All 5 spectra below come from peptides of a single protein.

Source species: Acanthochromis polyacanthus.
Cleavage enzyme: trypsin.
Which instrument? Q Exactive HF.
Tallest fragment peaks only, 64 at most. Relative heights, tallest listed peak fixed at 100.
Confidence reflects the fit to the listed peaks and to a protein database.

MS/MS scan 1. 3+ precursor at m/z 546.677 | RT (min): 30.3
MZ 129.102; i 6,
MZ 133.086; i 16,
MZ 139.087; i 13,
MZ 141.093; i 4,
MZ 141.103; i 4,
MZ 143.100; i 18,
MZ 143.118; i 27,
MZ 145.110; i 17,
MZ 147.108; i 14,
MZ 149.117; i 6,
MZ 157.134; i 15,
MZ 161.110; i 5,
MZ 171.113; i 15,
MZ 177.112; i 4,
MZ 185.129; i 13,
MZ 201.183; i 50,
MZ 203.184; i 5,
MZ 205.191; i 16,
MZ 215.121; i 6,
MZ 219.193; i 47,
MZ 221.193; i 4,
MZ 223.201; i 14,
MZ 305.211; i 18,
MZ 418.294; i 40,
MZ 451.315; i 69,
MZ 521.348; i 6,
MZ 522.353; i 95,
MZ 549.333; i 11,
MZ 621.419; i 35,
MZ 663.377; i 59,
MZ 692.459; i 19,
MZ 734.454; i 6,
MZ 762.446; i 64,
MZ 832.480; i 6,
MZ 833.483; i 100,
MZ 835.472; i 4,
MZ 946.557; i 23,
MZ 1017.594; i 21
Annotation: b(6) = 833.483, y(2) = 522.353, y(1) = 451.315, b(5) = 762.446, b(4) = 663.377, b(1) = 418.294, y(3) = 621.419, int(VA-CO) = 143.118, b(7) = 946.557, b(8) = 1017.594, y(4) = 692.459, whole tag = 305.211, int(AL-CO) = 157.134, int(VA) = 171.113, int(AL) = 185.129, b(2) = 549.333, a(5) = 734.454
Ranked matches:
  (itraq8)-IMGGVALAVAK(itraq8) 0.99

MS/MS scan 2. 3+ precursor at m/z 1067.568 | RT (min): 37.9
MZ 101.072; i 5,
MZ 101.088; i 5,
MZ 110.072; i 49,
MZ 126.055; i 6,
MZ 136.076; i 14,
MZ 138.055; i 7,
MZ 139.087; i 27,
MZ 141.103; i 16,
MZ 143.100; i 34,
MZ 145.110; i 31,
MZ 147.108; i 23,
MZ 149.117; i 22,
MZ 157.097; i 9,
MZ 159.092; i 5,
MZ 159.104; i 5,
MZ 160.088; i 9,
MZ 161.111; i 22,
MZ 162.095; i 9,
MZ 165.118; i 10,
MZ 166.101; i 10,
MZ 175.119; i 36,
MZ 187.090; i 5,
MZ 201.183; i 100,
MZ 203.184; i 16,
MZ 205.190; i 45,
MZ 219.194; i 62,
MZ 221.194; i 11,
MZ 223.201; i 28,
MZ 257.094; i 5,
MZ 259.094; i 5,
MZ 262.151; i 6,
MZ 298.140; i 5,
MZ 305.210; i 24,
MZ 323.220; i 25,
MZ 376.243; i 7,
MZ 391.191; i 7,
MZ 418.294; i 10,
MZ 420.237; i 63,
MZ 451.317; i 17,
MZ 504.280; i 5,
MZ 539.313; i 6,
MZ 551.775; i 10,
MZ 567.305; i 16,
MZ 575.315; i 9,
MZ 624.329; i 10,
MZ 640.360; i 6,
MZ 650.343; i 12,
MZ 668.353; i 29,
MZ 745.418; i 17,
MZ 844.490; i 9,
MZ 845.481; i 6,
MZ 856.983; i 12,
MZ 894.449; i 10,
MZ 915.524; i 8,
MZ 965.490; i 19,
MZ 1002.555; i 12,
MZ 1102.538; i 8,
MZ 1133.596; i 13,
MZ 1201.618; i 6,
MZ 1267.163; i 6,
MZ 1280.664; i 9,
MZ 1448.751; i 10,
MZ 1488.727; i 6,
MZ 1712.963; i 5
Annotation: b(1) = 420.237, imm H = 110.072, y(1) = 175.119, b(3) = 668.353, whole tag = 305.210, b(6) = 965.490, y(7) = 745.418, b(2) = 567.305, y(11) = 1133.596, y(10) = 1002.555, y(13) 2+ = 856.983, b(3)-H2O = 650.343, b(7) 2+ = 551.775, b(5) = 894.449, y(12) = 1280.664, y(8) = 844.490, y(5) = 575.315, b(7) = 1102.538, y(9) = 915.524, y(3) = 391.191, y(21) 2+ = 1267.163, b(8) = 1201.618, a(3) = 640.360, a(2) = 539.313, b(11) = 1488.727, int(PEA) = 298.140, y(4) = 504.280, y(13) = 1712.963
Ranked matches:
  (itraq8)-DFTPEAHVATDK(itraq8)FMSAVGLALSER 0.99

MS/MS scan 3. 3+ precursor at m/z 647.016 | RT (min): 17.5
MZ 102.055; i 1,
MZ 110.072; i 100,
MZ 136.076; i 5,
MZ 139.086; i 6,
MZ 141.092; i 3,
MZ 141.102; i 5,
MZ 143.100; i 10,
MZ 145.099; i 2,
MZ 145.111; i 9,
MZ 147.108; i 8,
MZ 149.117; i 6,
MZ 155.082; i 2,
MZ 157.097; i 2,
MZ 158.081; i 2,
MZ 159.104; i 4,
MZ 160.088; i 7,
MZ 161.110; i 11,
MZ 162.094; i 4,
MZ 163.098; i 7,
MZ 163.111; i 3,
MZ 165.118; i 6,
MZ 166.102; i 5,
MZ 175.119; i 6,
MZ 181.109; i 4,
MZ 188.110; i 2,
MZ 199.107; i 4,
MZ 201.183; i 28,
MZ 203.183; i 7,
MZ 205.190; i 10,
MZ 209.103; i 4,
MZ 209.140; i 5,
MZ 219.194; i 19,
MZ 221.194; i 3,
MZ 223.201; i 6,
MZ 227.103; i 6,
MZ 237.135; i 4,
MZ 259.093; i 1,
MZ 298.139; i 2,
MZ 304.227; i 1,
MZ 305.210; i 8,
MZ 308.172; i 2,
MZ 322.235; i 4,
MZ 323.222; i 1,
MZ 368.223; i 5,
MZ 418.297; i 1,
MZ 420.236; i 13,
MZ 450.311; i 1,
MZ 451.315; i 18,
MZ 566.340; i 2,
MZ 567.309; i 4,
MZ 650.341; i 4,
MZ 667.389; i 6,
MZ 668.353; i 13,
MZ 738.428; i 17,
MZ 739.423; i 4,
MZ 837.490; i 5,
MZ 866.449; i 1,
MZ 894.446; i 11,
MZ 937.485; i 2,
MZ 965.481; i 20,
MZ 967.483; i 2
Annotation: imm H = 110.072, b(6) = 965.481, y(1) = 451.315, y(4) = 738.428, b(3) = 668.353, b(1) = 420.236, b(5) = 894.446, whole tag = 305.210, int(PE) = 227.103, y(3) = 667.389, y(5) = 837.490, int(HV-CO) = 209.140, int(AH-CO) = 181.109, int(AH) = 209.103, b(2) = 567.309, b(3)-H2O = 650.341, int(HV) = 237.135, int(TP) = 199.107, y(2) = 566.340, int(PEA) = 298.139, int(AHV) = 308.172, a(6) = 937.485, a(5) = 866.449, imm E = 102.055
Ranked matches:
  (itraq8)-DFTPEAHVATDK(itraq8) 0.99

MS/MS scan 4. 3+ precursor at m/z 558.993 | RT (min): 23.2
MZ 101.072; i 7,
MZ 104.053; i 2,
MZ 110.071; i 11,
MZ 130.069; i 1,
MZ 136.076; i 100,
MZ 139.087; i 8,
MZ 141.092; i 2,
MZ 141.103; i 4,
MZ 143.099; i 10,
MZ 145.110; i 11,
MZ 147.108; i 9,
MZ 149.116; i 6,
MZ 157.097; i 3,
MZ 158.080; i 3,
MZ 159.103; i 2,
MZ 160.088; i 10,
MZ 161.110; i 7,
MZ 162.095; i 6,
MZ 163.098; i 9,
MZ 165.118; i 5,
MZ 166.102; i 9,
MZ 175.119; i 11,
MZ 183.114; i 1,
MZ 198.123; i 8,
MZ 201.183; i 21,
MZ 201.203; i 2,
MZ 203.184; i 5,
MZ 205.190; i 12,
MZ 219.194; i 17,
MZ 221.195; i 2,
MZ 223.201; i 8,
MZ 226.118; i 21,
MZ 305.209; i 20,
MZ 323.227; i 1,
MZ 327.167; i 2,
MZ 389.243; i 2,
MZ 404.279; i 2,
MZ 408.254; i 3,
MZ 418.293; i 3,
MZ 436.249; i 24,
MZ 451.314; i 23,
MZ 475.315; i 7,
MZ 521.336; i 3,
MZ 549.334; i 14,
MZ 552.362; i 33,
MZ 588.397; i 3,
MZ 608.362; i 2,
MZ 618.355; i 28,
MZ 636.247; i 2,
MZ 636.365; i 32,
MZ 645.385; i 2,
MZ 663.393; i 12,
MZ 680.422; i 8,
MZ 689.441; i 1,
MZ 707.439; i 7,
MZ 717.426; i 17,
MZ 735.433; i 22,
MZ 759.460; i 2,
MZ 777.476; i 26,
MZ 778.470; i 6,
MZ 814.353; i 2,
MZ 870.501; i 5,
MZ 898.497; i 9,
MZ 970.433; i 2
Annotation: imm Y = 136.076, y(2) = 552.362, b(3) = 636.365, b(3)-H2O = 618.355, y(4) = 777.476, b(1) = 436.249, y(1) = 451.314, b(4) = 735.433, int(PQ) = 226.118, whole tag = 305.209, b(4)-H2O = 717.426, b(2) = 549.334, y(3)-NH3 = 663.393, b(5) = 898.497, y(3) = 680.422, int(PQ-CO) = 198.123, a(4) = 707.439, imm Q = 101.072, a(5) = 870.501, a(1) = 408.254, a(2) = 521.336, y(4) 2+ = 389.243, y(4)-H2O = 759.460, imm M = 104.053
Ranked matches:
  (itraq8)-MLSVYPQTK(itraq8) 0.98

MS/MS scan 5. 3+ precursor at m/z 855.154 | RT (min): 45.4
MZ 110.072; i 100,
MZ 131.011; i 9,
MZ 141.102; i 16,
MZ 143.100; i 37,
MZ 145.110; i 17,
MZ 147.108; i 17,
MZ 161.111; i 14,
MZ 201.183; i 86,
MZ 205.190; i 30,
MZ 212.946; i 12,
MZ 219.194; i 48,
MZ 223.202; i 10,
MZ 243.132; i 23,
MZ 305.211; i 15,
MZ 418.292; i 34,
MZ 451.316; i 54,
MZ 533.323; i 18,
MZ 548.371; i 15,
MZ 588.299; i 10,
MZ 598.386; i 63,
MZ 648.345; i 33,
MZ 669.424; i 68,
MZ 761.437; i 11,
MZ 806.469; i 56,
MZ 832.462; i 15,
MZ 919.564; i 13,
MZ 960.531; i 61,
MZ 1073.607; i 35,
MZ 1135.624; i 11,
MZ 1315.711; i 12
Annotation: imm H = 110.072, y(3) = 669.424, y(2) = 598.386, b(7) = 960.531, y(4) = 806.469, y(1) = 451.316, b(8) = 1073.607, b(1) = 418.292, b(3) = 648.345, int(LE) = 243.132, b(2) = 533.323, whole tag = 305.211, b(5) = 832.462, y(5) = 919.564, b(10) = 1315.711, b(4) = 761.437, y(7) = 1135.624
Ranked matches:
  (itraq8)-IDDLAAGLLELSELHAFK(itraq8) 0.99

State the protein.
Hemoglobin, alpha embryonic 5 (A0A3Q1EWQ7).

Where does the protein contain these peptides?
MLSVYPQTK (33-41), IMGGVALAVAK (64-74), IDDLAAGLLELSELHAFK (75-92), DFTPEAHVATDK (118-129), DFTPEAHVATDKFMSAVGLALSER (118-141).

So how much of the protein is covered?
Coverage 31% (62/202 residues).